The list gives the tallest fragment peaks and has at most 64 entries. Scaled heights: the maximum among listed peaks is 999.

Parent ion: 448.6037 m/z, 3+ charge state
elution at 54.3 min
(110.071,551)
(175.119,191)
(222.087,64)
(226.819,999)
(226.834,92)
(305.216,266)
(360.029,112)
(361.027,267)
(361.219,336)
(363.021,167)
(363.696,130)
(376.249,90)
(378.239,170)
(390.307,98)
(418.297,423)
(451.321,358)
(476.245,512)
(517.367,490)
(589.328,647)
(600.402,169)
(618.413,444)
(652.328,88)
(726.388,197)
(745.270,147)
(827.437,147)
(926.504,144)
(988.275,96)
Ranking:
- [TMTpro]-LVTHLDVSR [near certain]
Matched intensity: 66%
Precursor neutral mass: 1342.789 Da
Marked peaks:
- y(1), 175.119
- y(3), 361.219
- y(4), 476.245
- y(5), 589.328
- y(6), 726.388
- y(6)^2+, 363.696
- y(7), 827.437
- y(8), 926.504
- b(1), 418.297
- b(2), 517.367
- b(3), 618.413
- b(4)^2+, 378.239
- b(3)-H2O, 600.402
- a(1), 390.307
- Imm-H, 110.071
- tag ion, 305.216

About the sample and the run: The proteins underwent trypsin digestion. Mass spectrometer used: Orbitrap Fusion Lumos.